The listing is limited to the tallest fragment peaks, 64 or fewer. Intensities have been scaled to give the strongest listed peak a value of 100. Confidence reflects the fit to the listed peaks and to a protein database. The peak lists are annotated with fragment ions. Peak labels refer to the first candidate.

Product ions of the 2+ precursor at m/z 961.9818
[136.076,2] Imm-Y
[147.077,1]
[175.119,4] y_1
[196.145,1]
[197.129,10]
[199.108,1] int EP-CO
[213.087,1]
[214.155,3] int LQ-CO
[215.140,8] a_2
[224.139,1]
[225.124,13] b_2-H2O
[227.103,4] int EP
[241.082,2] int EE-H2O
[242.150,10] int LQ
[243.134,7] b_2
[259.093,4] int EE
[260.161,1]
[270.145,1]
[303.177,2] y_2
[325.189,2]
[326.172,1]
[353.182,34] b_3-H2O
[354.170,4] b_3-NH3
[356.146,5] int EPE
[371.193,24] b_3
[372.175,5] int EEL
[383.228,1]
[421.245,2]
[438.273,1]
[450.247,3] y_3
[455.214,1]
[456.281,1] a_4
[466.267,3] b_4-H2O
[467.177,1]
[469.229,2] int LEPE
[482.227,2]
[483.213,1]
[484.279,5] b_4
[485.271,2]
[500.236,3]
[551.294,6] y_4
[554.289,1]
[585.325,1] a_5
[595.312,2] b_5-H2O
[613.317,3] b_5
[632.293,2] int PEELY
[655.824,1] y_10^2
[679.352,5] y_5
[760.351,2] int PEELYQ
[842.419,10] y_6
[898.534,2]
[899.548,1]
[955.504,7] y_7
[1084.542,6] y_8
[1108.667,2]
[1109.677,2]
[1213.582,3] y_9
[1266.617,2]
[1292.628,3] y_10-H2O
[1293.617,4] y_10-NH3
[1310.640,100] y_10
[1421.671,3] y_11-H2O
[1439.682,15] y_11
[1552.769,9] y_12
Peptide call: ELQLEPEELYQTFQR, firm, 99%
Calculated monoisotopic mass: 1921.9422 Da
Mass error: +3.6 ppm
Explained intensity: 88%
Protein's organism: Homo sapiens
Measured neutral mass: 1921.949 Da

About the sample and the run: The sample was sourced from Homo sapiens. Sample conditions: material: colon mucosa biopsy (sigmoid); clinical group: ulcerative colitis (non-inflamed tissue); method: nanoLC C18, Q Exactive Plus, positive DDA, label-free. Note that fragmentation was by HCD.